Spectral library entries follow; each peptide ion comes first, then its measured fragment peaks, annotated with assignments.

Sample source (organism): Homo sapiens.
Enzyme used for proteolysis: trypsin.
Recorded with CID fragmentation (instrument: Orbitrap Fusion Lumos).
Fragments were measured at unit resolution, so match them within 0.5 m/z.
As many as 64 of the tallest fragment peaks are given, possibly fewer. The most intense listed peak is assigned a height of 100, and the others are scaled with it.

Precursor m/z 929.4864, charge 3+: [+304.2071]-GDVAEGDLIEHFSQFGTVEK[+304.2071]
451.32 63 y1
580.46 74 y2
581.30 29 y2 isotope
668.42 47
720.82 34 b11++
721.32 30
721.67 27
742.87 29 y10++
780.45 32 y4
783.42 33
790.57 47
794.78 36 b12++
795.32 41
805.06 29
805.55 55
837.57 80 y5
838.50 78
854.47 49
885.38 34
885.82 32
893.48 62
901.95 36
902.41 38 b14++
902.94 45
909.25 27
911.53 100
917.78 29
918.29 36
948.36 54 b7
949.42 40 b7 isotope
967.57 55
968.06 27
968.41 29
976.22 89
984.60 56 y6
1003.77 48
1004.49 40 b16++
1046.67 27
1055.03 27
1061.19 86
1062.53 57
1095.59 42
1105.06 39
1125.58 29
1169.06 38 b19++
1174.59 32 b9
1179.66 30
1199.65 47 y8
1200.60 36 y8 isotope
1200.90 28
1303.57 46 b10
1304.68 50
1305.63 31
1307.25 27
1307.85 35
1314.17 91
1314.71 81
1315.18 36
1315.70 44
1316.18 61
1316.76 100
1317.24 57
1317.73 57
1347.73 27
Probability: 99%